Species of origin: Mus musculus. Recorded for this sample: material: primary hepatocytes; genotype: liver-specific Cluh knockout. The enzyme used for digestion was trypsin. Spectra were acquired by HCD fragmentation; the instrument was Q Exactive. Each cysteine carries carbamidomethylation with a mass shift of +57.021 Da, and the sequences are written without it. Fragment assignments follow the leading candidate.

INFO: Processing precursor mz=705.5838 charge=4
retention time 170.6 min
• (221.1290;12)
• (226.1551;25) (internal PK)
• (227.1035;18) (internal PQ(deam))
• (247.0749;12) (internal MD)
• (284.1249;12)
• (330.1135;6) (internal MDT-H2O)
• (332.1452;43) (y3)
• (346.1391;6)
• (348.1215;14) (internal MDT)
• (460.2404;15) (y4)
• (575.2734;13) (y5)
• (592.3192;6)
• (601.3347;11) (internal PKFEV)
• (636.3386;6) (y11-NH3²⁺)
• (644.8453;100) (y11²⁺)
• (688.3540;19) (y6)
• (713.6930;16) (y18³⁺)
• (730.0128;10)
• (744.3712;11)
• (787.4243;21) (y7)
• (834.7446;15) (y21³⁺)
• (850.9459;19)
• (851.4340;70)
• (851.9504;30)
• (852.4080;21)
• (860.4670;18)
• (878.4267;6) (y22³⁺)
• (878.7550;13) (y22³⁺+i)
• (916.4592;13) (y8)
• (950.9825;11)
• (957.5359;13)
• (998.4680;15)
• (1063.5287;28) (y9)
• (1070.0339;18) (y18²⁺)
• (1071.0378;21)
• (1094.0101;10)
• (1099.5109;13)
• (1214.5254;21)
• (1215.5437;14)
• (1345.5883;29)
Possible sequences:
#1 GEMDTFPTFKFDDPKFEVIDKPQ(deam)S (high)
Molecular formula: C129H187N27O42S; Theoretical neutral mass: 2818.3048 Da; Backbone bonds with an ion: 11 of 23; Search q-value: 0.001; Protein match: ATP synthase peripheral stalk subunit F6, mitochondrial (Atp5pf, P97450); Position in protein: 85-108; Residues the ladder does not order: G1-E2, D4-F6, P7-D13, P14-K15, P22-S24